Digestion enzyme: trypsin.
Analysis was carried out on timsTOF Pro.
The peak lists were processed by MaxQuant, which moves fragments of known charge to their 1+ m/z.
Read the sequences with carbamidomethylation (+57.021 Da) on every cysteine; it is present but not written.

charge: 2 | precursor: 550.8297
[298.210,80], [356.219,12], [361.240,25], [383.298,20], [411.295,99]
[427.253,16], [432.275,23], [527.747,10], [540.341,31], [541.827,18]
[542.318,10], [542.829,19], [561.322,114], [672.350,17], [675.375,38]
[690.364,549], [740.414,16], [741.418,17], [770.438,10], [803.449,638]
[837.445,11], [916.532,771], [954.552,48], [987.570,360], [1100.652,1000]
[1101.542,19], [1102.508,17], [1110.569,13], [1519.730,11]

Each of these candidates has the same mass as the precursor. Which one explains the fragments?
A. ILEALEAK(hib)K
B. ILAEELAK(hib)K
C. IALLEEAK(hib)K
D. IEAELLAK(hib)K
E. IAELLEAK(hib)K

Option C, IALLEEAK(hib)K. Counting the matched b and y ions gives 9 for A, 8 for B, 12 for C, 5 for D and 9 for E.

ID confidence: probable, 90%
Peaks accounted for: 298.210 = b3, 356.219 = internal LLE, 361.240 = y2, 383.298 = a4, 411.295 = b4, 427.253 = internal ALLE, 432.275 = y3, 540.341 = b5, 541.827 = prec-H2O^2+, 542.318 = prec-NH3^2+, 561.322 = y4, 672.350 = y5-H2O, 690.364 = y5, 740.414 = b7, 803.449 = y6, 916.532 = y7, 954.552 = b8, 987.570 = y8, 1100.652 = prec